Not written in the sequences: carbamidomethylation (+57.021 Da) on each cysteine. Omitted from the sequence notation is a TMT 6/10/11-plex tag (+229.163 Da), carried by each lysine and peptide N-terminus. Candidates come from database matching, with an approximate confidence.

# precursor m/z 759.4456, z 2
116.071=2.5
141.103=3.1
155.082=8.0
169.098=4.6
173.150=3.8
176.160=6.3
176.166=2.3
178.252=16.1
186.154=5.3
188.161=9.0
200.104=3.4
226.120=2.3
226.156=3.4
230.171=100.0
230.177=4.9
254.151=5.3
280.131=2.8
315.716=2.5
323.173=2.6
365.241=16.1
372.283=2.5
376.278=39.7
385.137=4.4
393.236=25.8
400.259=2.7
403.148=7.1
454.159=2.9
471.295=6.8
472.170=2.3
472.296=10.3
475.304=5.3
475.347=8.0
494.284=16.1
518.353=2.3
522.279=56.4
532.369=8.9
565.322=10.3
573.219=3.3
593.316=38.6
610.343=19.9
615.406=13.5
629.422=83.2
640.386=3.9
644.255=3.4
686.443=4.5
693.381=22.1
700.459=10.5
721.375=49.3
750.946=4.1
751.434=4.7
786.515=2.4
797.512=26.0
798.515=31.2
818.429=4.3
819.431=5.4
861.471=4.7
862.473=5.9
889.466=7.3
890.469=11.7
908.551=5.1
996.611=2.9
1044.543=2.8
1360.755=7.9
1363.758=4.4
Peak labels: tag ion 230.17; y4 629.42; b2 522.28; b4 721.38; y1 376.28; b3 593.32; y6 797.51; b1 393.24; a4 693.38; a1 365.24; a2 494.28; y5 700.46; a3 565.32; y3 532.37; y2 475.35; int. PG 155.08; b6 889.47; int. PGV 254.15; y7-NH3 908.55; a6 861.47; int. PA 169.10; b5 818.43; int. AQ 200.10; int. PA-CO 141.10; y8 996.61; int. PAPG 323.17; int. QP 226.12
Shortlist: {"YEAQPAPGVK": "99%"}
Modifications: only the fixed ones
Elemental formula: C64[13C]8H114N14[15N]2O19
Monoisotopic mass: 1516.8655 Da
Backbone bonds with an ion: 9 of 9
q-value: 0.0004
From protein: Cell divisionFtsK/SpoIIIE (Dhaf_3131, B8G093)
Position in protein: 356-365
Measured neutral mass: 1516.877 Da
Stretches of unproven order: none

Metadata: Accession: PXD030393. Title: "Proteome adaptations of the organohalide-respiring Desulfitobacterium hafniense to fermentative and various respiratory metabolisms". Species of origin: Desulfitobacterium hafniense DCB-2. The enzyme used for digestion was trypsin. Acquired on Orbitrap Fusion Lumos with HCD.